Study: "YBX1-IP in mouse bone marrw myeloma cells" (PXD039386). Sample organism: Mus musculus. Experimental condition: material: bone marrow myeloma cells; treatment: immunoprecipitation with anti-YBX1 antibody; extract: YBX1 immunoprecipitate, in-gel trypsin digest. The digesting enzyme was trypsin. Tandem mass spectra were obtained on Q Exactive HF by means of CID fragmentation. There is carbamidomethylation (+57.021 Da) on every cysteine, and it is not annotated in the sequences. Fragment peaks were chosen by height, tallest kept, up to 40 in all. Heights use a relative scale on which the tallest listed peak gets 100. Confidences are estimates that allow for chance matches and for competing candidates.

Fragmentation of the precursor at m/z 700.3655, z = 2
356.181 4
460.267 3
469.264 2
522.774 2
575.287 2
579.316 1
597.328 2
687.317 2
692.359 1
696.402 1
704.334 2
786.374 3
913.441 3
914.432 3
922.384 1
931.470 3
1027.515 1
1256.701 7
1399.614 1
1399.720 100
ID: (fo)-DVLLQVEDERR
Match probability: 0.90
Mods: formylation on the N-terminus | Elemental formula: C58H98N18O22 | Mass error: +4.4 ppm | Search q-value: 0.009 | Protein match: Myosin-9 (Myh9, Q8VDD5)
Peak annotations: 356.181 -> b3; 460.267 -> y3; 469.264 -> b4; 522.774 -> y8^2; 575.287 -> y4; 579.316 -> y9^2; 597.328 -> b5; 687.317 -> y5-NH3; 696.402 -> b6; 704.334 -> y5; 786.374 -> y6-NH3; 913.441 -> y7-H2O; 914.432 -> y7-NH3; 931.470 -> y7; 1027.515 -> y8-NH3; 1256.701 -> y10; 1399.720 -> prec